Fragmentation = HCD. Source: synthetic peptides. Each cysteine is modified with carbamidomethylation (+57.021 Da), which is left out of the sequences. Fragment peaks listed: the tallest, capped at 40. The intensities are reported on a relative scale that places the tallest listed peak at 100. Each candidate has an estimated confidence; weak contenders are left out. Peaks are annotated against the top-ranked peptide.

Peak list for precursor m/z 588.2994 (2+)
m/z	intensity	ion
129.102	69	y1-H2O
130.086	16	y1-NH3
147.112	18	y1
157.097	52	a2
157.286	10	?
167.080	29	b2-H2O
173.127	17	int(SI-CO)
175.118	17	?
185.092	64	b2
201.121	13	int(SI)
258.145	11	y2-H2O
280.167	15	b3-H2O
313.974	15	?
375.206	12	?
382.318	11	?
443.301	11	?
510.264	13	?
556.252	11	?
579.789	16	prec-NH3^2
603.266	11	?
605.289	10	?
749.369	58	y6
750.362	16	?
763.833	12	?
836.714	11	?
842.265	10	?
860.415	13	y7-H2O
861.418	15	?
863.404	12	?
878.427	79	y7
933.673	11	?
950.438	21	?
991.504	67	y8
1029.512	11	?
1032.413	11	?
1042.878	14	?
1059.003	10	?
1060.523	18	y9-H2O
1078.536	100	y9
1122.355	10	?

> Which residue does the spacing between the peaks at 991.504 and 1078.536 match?
The spacing comes out at 87.032. That corresponds to serine (S), residue mass 87.032.

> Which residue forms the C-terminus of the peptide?
K, lysine.

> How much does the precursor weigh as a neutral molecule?
The neutral mass is 1174.584 Da, from (m/z − 1.00728) × 2.

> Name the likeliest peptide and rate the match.
PSIESTREEK [secure, 99%]

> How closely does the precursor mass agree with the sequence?
m/z (calc) = 588.2988; error = +1.1 ppm.

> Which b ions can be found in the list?
b2.